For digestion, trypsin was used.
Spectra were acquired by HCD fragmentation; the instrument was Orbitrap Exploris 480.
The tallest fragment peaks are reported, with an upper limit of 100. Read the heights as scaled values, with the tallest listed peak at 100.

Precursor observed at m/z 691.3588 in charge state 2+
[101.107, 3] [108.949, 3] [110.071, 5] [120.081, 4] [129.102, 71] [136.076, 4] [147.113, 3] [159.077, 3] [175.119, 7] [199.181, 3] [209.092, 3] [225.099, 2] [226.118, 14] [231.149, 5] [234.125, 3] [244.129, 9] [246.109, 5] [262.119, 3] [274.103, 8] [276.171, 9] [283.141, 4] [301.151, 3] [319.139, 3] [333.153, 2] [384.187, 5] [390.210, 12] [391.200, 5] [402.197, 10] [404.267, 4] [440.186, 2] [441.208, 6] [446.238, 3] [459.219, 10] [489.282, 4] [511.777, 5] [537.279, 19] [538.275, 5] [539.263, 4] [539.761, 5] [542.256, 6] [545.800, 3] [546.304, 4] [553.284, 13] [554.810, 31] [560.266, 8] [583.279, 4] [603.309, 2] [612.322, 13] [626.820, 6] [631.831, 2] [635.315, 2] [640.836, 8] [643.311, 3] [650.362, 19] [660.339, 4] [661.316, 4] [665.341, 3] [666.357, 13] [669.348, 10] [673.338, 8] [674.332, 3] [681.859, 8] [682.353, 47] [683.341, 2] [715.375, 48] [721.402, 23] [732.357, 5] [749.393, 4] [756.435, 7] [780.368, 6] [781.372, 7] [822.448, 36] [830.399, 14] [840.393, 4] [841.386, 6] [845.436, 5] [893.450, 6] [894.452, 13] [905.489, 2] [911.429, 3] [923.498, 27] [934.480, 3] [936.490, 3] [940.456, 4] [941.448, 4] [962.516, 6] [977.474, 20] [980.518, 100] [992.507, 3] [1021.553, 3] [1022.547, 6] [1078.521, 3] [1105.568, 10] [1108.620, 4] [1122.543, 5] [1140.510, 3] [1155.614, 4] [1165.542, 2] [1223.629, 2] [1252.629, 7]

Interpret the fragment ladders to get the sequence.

The precursor's neutral mass is 1380.703 Da, given m/z 691.3588 and charge 2+.

y ions in order from the C-terminus, measured from water plus a proton (19.018):
y1 175.119: +156.101 = R
y2 276.171: +101.052 = T
y 390.210: +114.039 = a mass that would fit N, or G + G
y 537.279: +147.069 = F
y 650.362: +113.083 = L/I
y 721.402: +71.040 = A
y 822.448: +101.046 = T
y 923.498: +101.050 = T
y 980.518: +57.020 = G
y 1108.620: +128.102 = K
y 1223.629: +115.009 = D
Taking the last y ion from MH+ leaves 158.08 = a gap that could be A + S, or G + T

b series read N-terminus first; origin at a proton (1.007):
b2 159.077: +158.070 = a gap that could be A + S, or G + T
b3 274.103: +115.026 = D
b4 402.197: +128.094 = K
b5 459.219: +57.022 = G
b6 560.266: +101.047 = T
b7 661.316: +101.050 = T
b8 732.357: +71.041 = A
b9 845.436: +113.079 = L/I
b10 992.507: +147.071 = F

Partial sequence: [158.070 Da]DKGTTALF[114.039 Da]TR. I and L are not distinguished.

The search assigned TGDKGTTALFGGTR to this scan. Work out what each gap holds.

158.070 Da is TG, whose residues add up to 158.069.
114.039 Da is GG, whose residues add up to 114.043.
Peptide mass: 1380.700 Da (calculated).

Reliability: 0.99
Annotation: 101.107 -> imm K, 120.081 -> imm F, 159.077 -> b2, 175.119 -> y1, 244.129 -> int(DK), 246.109 -> a3, 274.103 -> b3, 276.171 -> y2, 301.151 -> int(GDK), 384.187 -> b4-H2O, 390.210 -> y4, 402.197 -> b4, 441.208 -> b5-H2O, 459.219 -> b5, 537.279 -> y5, 542.256 -> b6-H2O, 545.800 -> y11-H2O++, 546.304 -> y11-NH3++, 554.810 -> y11++, 560.266 -> b6, 612.322 -> y12++, 631.831 -> y13-H2O++, 640.836 -> y13++, 643.311 -> b7-H2O, 650.362 -> y6, 661.316 -> b7, 682.353 -> precursor-H2O++, 721.402 -> y7, 732.357 -> b8, 822.448 -> y8, 845.436 -> b9, 905.489 -> y9-H2O, 923.498 -> y9, 962.516 -> y10-H2O, 980.518 -> y10, 992.507 -> b10, 1108.620 -> y11, 1223.629 -> y12
Further peaks fit a co-eluting peptide: NFGMANPEGYRK, 2+, precursor 692.33. Ions: 147.113 -> y1, 262.119 -> b2, 319.139 -> b3, 749.393 -> y6, 934.480 -> y8, 1122.543 -> y10